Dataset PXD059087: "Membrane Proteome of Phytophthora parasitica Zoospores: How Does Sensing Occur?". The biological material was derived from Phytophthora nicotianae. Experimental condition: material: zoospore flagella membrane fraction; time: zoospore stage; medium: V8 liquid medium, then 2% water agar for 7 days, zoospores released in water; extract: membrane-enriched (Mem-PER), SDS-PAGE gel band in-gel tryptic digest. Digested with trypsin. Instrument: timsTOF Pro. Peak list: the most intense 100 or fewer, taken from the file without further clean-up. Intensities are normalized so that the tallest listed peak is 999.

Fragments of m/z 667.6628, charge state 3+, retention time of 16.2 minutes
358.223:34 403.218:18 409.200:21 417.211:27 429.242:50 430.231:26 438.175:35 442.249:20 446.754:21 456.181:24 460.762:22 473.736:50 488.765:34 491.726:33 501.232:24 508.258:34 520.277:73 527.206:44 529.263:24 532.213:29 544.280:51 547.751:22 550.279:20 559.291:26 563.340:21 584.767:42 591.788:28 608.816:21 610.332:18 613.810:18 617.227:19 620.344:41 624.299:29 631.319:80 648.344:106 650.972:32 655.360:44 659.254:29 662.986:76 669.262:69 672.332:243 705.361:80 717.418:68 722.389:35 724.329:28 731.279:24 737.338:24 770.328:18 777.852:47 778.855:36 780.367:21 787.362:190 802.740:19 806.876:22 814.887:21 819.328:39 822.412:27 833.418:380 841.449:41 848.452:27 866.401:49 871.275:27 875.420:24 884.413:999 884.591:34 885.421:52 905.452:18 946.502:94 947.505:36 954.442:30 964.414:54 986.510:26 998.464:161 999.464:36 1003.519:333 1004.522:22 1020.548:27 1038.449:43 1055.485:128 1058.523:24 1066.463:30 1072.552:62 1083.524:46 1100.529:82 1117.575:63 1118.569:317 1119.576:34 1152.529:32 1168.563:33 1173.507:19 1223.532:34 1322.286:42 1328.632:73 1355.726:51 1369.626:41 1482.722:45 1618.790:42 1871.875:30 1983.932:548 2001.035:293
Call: KDYLQGQIGNPDGADAPNK
Probability: 0.99
Modifications: none | Formula: C85H133N25O31 | Calculated monoisotopic mass: 1999.9599 Da | Precursor mass error: +3.3 ppm | Share of listed intensity explained: 52% | Bonds covered: 11 of 18 | Order not shown by the fragments: K1-L4, G13-A14, A16-K19
Peak assignments:
mz,ion
417.211,b(7)^2+
429.242,y(4)
520.277,b(4)
544.280,y(5)
550.279,b(10)-H2O^2+
559.291,b(10)^2+
620.344,a(5)
631.319,b(5)-NH3
648.344,b(5)
672.332,y(7)
705.361,b(6)
770.328,y(8)-NH3
777.852,b(15)-H2O^2+
787.362,y(8)
833.418,b(7)
866.401,y(9)-H2O
884.413,y(9)
885.421,y(9) M+1
946.502,b(8)
947.505,b(8) M+1
986.510,b(9)-NH3
998.464,y(10)
999.464,y(10) M+1
1003.519,b(9)
1004.522,b(9) M+1
1038.449,y(11)-NH3
1055.485,y(11)
1100.529,b(10)-NH3
1117.575,b(10)
1168.563,y(12)
1369.626,b(13)-NH3